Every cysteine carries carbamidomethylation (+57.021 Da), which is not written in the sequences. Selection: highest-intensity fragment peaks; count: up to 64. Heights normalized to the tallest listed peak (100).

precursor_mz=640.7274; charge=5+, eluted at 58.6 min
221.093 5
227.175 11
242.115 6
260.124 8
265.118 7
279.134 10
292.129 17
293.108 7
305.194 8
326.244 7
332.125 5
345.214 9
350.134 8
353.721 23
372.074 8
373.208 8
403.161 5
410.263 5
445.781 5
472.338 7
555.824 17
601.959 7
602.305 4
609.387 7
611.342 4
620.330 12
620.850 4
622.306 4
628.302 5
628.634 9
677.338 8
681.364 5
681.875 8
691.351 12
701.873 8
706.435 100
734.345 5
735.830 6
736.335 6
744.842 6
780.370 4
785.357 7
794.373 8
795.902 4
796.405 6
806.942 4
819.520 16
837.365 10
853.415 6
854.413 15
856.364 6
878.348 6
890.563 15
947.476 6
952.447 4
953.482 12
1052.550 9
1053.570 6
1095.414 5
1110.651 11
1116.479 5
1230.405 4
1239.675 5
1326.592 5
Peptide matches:
1. TTGIVM[Oxidation]DSGDGVTHTVPIYEGYALPHAILR (0.90)
Modified residues: oxidation on M6 | Bonds covered: 12 of 29 | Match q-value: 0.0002 | Neutral mass: 3198.601 Da | Order taken from the database: T1-G3, V5-D7, S8-T15, P17-I18, G21-Y22, H26-R30
Assignments: 609.387 (y5); 305.194 (y5²⁺); 706.435 (y6); 353.721 (y6²⁺); 819.520 (y7); 410.263 (y7²⁺); 890.563 (y8); 445.781 (y8²⁺); 1110.651 (y10); 555.824 (y10²⁺); 1239.675 (y11); 701.873 (y12²⁺); 806.942 (y14²⁺); 260.124 (b3); 373.208 (b4); 734.345 (b7); 744.842 (b15²⁺); 794.373 (b16²⁺); 345.214 (y6-NH3²⁺); 611.342 (y11-H2O²⁺); 242.115 (b3-H2O); 735.830 (b15-H2O²⁺); 785.357 (b16-H2O²⁺); 221.093 (GY internal); 227.175 (IL internal); 292.129 (GYA internal); 332.125 (YEG-H2O internal); 350.134 (YEG internal); 736.335 (b15-H2O²⁺ M+1)

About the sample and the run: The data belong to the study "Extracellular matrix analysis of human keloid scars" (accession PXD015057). Derived from Homo sapiens. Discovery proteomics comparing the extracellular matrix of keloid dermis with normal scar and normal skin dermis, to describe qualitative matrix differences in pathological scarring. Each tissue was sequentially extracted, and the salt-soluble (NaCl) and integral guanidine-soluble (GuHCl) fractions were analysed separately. Sample details: material: dermis (de-epithelialized skin); extract: 0.5 M sodium chloride (loosely bound ECM fraction). The proteins underwent trypsin digestion. Measurements were performed with Q Exactive as the instrument.